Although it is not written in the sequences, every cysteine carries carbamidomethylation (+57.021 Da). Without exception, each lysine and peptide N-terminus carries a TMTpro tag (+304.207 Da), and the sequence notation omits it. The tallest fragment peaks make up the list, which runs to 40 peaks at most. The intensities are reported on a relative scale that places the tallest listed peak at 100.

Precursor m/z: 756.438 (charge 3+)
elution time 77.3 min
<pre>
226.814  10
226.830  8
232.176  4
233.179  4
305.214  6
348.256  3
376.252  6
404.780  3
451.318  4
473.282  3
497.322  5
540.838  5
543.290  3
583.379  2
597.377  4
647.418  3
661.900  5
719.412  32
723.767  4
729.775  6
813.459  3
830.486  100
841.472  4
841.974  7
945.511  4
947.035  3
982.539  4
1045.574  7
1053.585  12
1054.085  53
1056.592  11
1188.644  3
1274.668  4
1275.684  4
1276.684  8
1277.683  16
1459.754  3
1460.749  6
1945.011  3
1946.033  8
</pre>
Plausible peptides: {"AKGQSLQ(deam)DPFLNALR": "99%"}
Monoisotopic mass: 2266.2931 Da
Share of listed intensity explained: 52%
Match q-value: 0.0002
Observed mass: 2266.292 Da
What each peak is: 305.214 (whole tag), 348.256 (a1), 376.252 (b1), 404.780 (b2(2+)), 473.282 (y4), 497.322 (b4(2+)), 540.838 (b5(2+)), 543.290 (int. PFLNA), 597.377 (b6(2+)), 661.900 (b7(2+)), 719.412 (b8(2+)), 813.459 (y7-NH3), 830.486 (y7), 841.472 (b10(2+)), 841.974 (b10(2+) M+1), 945.511 (y8), 1274.668 (y11), 1459.754 (y13)

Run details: enzyme=trypsin. Instrument for these spectra: Orbitrap Fusion Lumos.